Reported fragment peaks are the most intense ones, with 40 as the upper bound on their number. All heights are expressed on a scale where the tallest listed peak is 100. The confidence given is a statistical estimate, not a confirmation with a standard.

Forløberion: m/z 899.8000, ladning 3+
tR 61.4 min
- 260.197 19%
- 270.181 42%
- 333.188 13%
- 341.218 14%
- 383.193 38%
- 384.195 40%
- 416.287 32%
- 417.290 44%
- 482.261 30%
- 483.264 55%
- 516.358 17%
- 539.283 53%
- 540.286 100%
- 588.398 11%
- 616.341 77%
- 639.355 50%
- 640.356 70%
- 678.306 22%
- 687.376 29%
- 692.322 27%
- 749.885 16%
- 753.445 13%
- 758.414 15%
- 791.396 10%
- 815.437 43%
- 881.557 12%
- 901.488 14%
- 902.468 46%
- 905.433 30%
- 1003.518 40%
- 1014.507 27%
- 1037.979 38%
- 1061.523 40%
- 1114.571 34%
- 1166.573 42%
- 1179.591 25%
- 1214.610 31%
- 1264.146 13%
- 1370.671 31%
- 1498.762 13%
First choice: AVVAESLNNTSIKGFYTSGAAPSVSAR
Confidence: 0.99
Bond coverage: 15 of 26
Protein: Replication factor C subunit 1 (Rfc1, P35601)
Location: 672-698
Taxon: Mus musculus
Order not fixed by the main ion series: A1-V2, S6-L7, N8-I12, G14-F15, P22-V24, S25-R27
Matched peaks: 333.188 y3, 616.341 y6, 687.376 y7, 758.414 y8, 815.437 y9, 902.468 y10, 1003.518 y11, 1166.573 y12, 1370.671 y14, 1498.762 y15, 749.885 y15++, 1014.507 y20++, 1114.571 y22++, 1214.610 y24++, 1264.146 y25++, 270.181 b3, 341.218 b4, 539.283 b6-H2O

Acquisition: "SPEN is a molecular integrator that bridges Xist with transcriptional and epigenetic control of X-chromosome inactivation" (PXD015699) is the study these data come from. Sample source (organism): Mus musculus. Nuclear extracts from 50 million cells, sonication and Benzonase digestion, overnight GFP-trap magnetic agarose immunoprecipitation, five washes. Recorded for this sample: material: nuclear extract; extract: GFP-trap immunoprecipitate. Cleavage enzyme: trypsin. Fragmentation was carried out by HCD, with Q Exactive HF-X as the instrument.